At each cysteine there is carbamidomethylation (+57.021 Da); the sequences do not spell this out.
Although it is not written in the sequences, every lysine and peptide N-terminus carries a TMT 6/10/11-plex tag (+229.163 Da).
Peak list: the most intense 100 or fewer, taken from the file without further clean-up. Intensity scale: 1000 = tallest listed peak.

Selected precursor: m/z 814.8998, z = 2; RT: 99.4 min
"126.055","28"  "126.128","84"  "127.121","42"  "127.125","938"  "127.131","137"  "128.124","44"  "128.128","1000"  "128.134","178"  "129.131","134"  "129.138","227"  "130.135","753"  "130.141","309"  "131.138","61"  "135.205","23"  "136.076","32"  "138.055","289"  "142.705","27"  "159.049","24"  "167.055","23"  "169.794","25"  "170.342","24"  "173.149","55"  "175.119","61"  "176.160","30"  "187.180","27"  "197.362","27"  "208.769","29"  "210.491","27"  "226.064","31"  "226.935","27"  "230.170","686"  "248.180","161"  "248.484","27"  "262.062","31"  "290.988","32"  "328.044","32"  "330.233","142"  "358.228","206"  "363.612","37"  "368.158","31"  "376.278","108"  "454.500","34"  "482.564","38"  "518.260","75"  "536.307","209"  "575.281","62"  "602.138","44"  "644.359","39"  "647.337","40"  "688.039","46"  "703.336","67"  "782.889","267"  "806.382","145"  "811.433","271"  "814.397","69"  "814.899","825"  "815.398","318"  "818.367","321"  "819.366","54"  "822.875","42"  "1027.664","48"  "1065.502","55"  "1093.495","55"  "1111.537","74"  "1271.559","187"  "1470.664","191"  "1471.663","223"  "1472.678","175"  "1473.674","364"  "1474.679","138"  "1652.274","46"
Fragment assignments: y1 +K at 376.278, y2 +C at 536.307, y4 +FQ at 811.433, y7 +GQD at 1111.537, y8 +C at 1271.559, b1 +Q at 358.228, b2 +C at 518.260, b3 +G at 575.281, b4 +Q at 703.336, b5 +D at 818.367, b7 +FQ at 1093.495, y3-NH3 at 647.337, a1 at 330.233, a7 at 1065.502, p-NH3++ at 806.382, p++ at 814.899, tag ion at 230.170, tag reporter at 126.128, tag reporter at 127.121, tag reporter at 127.125, tag reporter at 127.131, tag reporter at 128.124, tag reporter at 128.128, tag reporter at 128.134, tag reporter at 129.131, tag reporter at 129.138, tag reporter at 130.135, tag reporter at 130.141, tag reporter at 131.138, p++ 13C at 815.398, b5 13C at 819.366
Proposed sequence: QCGQDFQCK
Confidence: 99%
PTMs: only the fixed ones
Formula: C62[13C]8H111N17[15N]2O21S2
Calculated mass: 1627.7852 Da
Mass error: -0.1 ppm
Matched intensity: 73%
Bonds covered: 7 of 8
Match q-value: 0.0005
Protein match: Complement component C8 alpha chain (C8A, P07357)
Location: 95-103
Protein's organism: Homo sapiens
Observed mass: 1627.785 Da
Termini: one end was not made by the enzyme
Order not shown by the fragments: F6-Q7

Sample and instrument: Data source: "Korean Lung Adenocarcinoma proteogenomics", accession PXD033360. In terms of species, the sample is from Homo sapiens. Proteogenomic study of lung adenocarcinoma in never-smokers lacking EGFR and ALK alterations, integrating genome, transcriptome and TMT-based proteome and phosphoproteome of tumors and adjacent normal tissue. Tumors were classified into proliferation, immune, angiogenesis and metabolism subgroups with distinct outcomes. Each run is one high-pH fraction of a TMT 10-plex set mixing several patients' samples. Recorded for this sample: material: lung tissue; clinical group: never-smoker lung adenocarcinoma without EGFR or ALK alteration; extract: tryptic peptides, high-pH reversed-phase fraction, global proteome; fraction: 9. Cleavage enzyme: trypsin. Instrument = Q Exactive; fragmentation = HCD.